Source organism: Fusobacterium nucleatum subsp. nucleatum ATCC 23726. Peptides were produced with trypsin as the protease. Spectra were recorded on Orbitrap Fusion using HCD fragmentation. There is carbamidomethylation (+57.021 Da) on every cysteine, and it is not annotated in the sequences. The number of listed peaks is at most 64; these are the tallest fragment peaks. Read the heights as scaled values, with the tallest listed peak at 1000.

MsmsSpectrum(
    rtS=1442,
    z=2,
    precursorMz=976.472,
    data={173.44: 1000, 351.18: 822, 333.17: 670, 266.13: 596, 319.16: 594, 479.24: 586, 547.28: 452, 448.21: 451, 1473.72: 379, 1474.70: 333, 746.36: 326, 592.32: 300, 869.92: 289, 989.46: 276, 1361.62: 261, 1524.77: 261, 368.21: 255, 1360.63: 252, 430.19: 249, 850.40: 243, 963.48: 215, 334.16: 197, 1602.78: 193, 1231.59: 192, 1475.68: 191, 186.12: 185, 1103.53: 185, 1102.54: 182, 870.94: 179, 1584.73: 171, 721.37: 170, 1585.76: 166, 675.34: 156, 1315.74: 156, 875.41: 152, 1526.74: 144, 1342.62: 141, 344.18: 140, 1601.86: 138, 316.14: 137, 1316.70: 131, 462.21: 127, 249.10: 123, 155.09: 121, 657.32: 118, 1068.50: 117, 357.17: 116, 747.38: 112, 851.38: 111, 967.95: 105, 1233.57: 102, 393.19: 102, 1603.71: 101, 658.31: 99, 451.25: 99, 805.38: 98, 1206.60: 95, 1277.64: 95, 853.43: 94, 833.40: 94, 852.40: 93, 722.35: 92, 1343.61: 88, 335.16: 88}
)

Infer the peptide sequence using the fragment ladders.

For the precursor at m/z 976.472 in charge state 2+, the neutral mass is 1950.929 Da.

y ladder as read from the C-terminus, with water plus a proton (19.018) as the base:
y 319.16: +300.14 = a gap that may be H + Y, or N + W (this step gives no order)
y 448.21: +129.05 = E
y 547.28: +99.07 = V
y 675.34: +128.06 = Q
y 746.36: +71.02 = A
y 875.41: +129.05 = E
y 989.46: +114.05 = N
y 1102.54: +113.08 = L/I
y 1231.59: +129.05 = E
y 1360.63: +129.04 = E
y 1473.72: +113.09 = L/I
Remainder from the last y ion to MH+: 478.22 = a gap, left open

With a proton (1.007) as the starting point, the b ladder from the N-terminus reads:
b 351.18: +350.17 = a gap, left open
b 479.24: +128.06 = Q
b 592.32: +113.08 = L/I
b 721.37: +129.05 = E
b 850.40: +129.03 = E
b 963.48: +113.08 = L/I

From these steps alone: [350.17]QLEELNEAQVE[300.14]. Mass does not tell L from I, so L stands for either.

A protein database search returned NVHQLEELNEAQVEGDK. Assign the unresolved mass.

Gap 350.17 -> NVH (350.170)
Gap 300.14 -> GDK (300.143)
Total: 1950.928 Da calculated, 1950.929 Da from the precursor.

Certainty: 99%
Fragment annotation: 186.12 a2, 266.13 int(HQ), 319.16 y3, 333.17 b3-H2O, 351.18 b3, 430.19 y4-H2O, 448.21 y4, 462.21 b4-NH3, 479.24 b4, 547.28 y5, 592.32 b5, 657.32 y6-H2O, 658.31 y6-NH3, 675.34 y6, 721.37 b6, 746.36 y7, 833.40 b7-NH3, 850.40 b7, 869.92 y15++, 875.41 y8, 963.48 b8, 967.95 parent-NH3++, 989.46 y9, 1102.54 y10, 1206.60 b10, 1231.59 y11, 1277.64 b11, 1342.62 y12-H2O, 1343.61 y12-NH3, 1360.63 y12, 1473.72 y13, 1584.73 y14-NH3